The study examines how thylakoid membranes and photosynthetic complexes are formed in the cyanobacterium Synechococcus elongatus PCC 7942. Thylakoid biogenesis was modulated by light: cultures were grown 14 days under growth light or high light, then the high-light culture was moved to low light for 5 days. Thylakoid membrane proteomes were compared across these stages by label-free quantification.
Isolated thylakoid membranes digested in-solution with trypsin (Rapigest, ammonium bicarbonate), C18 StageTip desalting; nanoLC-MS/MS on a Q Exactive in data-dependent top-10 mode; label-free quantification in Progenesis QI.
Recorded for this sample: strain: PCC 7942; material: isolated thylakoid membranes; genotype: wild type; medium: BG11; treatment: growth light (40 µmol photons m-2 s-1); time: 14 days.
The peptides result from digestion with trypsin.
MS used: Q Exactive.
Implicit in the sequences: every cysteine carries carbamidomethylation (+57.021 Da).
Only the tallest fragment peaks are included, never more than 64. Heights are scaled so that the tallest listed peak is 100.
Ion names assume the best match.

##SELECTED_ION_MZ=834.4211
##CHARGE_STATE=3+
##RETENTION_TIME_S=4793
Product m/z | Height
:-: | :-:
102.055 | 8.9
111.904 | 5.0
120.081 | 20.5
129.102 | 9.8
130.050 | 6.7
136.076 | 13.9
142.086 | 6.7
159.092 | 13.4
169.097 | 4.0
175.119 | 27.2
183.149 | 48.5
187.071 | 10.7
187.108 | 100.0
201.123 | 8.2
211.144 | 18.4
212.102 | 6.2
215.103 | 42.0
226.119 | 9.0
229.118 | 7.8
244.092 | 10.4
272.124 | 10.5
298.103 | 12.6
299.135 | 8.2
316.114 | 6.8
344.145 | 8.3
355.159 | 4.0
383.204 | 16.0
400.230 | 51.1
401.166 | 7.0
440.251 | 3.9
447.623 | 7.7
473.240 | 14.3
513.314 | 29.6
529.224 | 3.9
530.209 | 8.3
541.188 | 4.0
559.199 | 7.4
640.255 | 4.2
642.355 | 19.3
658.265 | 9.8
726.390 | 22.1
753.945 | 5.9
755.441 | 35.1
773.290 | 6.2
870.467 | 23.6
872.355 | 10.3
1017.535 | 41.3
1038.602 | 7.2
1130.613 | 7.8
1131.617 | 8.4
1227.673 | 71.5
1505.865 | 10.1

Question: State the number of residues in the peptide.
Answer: 23 residues long.

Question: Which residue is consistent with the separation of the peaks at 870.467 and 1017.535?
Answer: Spacing 147.068 -> phenylalanine (F), residue mass 147.068.

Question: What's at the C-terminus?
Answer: Arginine, symbol R.

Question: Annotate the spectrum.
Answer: y1 +R 175.119, y3 +PQ 400.230, y4 +L 513.314, y5 +E 642.355, y6 +L 755.441, y7 +D 870.467, y8 +F 1017.535, y9 +I 1130.613, y10 +P 1227.673, b2 +DV 215.103, b3 +E 344.145, b4 +G 401.166, b5 +E 530.209, b7 +AG 658.265, b8 +D 773.290, b9 +V 872.355, y3-NH3 383.204, b7-H2O 640.255, a2 187.108, int PI-CO 183.149, int EG 187.071, int LS 201.123, int PI 211.144, int PQ 226.119, int VE 229.118, int AGD 244.092, int GDV 272.124, int EGE-H2O 298.103, int EGE 316.114, int PIFD 473.240, imm. E 102.055, imm. F 120.081, y9 13C 1131.617

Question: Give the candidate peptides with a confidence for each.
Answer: DVEGEAGDVLSTTPIFDLELPQR (99%)